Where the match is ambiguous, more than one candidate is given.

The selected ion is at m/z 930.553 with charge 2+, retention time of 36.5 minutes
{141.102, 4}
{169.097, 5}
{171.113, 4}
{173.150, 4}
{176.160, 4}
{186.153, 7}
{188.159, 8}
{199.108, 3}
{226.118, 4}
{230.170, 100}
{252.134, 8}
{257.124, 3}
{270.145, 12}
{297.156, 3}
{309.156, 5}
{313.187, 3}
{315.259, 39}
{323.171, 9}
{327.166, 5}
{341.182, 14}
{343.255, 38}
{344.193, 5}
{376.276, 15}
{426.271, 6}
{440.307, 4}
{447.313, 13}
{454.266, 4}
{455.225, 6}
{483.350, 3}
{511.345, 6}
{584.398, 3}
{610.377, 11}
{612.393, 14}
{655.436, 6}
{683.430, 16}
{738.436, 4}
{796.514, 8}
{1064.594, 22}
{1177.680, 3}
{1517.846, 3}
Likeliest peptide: [TMT6plex]-LPATALPTQQYAK[TMT6plex]
Probability correct: 0.99
Modified residues: a TMT 6/10/11-plex tag on the N-terminus and a TMT 6/10/11-plex tag on K13
Elemental formula: C80[13C]8H144N18[15N]2O23
Monoisotopic mass: 1859.0922 Da
Explained intensity: 88%
Bond coverage: 10 of 12
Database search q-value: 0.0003
Neutral mass: 1859.091 Da
Residues whose order the peaks leave open: P7-Q9
Matched peaks:
230.170 → whole tag
315.259 → a_1
343.255 → b_1
1064.594 → y_7
683.430 → b_5
376.276 → y_1
612.393 → b_4
341.182 → internal PATA
447.313 → y_2
270.145 → internal PAT
610.377 → y_3
796.514 → b_6
252.134 → internal PAT-H2O
511.345 → b_3
655.436 → a_5
455.225 → internal PTQQ
309.156 → internal PTQ-H2O
169.097 → internal PA
327.166 → internal PTQ
440.307 → b_2
738.436 → y_4
454.266 → internal PATAL
141.102 → internal PA-CO
171.113 → internal PT-CO
1517.846 → y_12
199.108 → internal PT
1177.680 → y_8
584.398 → a_4
257.124 → internal QQ
483.350 → a_3

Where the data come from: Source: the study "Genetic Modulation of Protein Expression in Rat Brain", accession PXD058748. This sample is of Rattus norvegicus origin. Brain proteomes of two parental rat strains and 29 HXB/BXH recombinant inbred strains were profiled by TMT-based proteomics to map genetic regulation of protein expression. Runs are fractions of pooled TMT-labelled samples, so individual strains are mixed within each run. The sample: material: whole brain. For digestion, trypsin was used. Run on Orbitrap Fusion, fragmented with HCD.